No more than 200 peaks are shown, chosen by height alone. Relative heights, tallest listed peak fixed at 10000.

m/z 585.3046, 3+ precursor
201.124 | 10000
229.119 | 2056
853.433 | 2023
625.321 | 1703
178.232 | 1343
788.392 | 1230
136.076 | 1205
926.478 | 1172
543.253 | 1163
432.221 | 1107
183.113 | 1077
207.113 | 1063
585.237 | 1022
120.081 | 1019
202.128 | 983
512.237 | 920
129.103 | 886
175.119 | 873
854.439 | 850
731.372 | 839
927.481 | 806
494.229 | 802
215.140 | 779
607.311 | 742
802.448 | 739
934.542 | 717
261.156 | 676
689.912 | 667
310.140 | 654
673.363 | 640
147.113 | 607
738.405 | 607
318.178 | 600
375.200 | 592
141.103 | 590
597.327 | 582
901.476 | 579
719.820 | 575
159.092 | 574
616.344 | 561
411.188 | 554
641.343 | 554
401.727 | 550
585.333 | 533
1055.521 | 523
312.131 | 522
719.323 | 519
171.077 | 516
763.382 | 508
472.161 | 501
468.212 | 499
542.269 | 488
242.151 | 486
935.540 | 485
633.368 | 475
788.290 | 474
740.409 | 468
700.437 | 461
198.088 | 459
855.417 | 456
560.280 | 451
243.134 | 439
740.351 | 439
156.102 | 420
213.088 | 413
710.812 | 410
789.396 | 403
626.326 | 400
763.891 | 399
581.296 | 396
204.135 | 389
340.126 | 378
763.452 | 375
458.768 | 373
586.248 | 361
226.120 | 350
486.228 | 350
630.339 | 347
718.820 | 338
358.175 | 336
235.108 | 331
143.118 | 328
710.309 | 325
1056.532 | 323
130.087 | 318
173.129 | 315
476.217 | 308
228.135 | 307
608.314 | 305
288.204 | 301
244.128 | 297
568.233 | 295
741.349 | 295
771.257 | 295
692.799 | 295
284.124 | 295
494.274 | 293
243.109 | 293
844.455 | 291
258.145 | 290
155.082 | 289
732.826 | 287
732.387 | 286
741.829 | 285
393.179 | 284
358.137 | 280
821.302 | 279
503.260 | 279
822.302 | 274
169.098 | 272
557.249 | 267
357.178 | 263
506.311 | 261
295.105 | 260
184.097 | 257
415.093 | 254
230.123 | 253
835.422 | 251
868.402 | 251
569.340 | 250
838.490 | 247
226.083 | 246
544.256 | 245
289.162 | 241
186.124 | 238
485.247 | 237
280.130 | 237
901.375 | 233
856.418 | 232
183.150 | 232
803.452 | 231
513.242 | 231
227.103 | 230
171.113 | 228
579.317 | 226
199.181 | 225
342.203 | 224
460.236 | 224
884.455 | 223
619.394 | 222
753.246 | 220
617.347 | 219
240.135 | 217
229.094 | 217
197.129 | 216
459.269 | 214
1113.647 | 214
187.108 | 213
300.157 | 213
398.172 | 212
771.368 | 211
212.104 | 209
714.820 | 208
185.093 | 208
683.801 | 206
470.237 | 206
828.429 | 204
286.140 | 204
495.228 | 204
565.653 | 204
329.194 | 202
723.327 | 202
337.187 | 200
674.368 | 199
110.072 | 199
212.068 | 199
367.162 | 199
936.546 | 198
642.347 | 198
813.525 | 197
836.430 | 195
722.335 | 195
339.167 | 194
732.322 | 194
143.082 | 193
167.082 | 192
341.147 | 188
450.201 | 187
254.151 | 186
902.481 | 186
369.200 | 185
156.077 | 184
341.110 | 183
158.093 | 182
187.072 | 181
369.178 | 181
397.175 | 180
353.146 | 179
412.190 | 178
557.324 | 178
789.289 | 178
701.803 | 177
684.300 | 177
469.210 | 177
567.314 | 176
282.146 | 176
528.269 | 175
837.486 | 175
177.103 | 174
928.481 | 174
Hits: {"DLPPDTTLLD[+57.0215]LQNNK": 0.30}
Peak labels: 201.124 (a2), 229.119 (b2), 853.433 (b8), 625.321 (int. PPDTTL), 788.392 (y6), 202.128 (a2 isotope), 512.237 (int. PPDTT), 129.103 (y1-H2O), 854.439 (b8 isotope), 261.156 (y2), 310.140 (int. PPD), 147.113 (y1), 375.200 (y3), 901.476 (y7), 616.344 (y5), 411.188 (int. PPDT), 740.351 (b7), 789.396 (y6 isotope), 626.326 (int. PPDTTL isotope), 486.228 (y4-NH3), 358.175 (y3-NH3), 130.087 (y1-NH3), 244.128 (y2-NH3), 741.349 (b7 isotope), 503.260 (y4), 230.123 (b2 isotope), 835.422 (b8-H2O), 485.247 (y4-H2O), 513.242 (int. PPDTT isotope), 884.455 (y7-NH3), 617.347 (y5 isotope), 771.368 (y6-NH3), 470.237 (int. LQNN), 836.430 (b8-H2O isotope), 722.335 (b7-H2O), 902.481 (y7 isotope), 412.190 (int. PPDT isotope), 528.269 (int. PDTTL)

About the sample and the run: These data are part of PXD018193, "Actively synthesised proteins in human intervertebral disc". Organism: Homo sapiens. The study examines newly synthesised proteins in human intervertebral disc tissue to compare young (scoliosis surgery) and aged degenerated discs. Nucleus pulposus and annulus fibrosus explants were cultured ex vivo with heavy arginine and lysine so that only newly made proteins carry the label. The digestion used trypsin. Peptides were fragmented with HCD and the spectra were recorded on Orbitrap Fusion Lumos.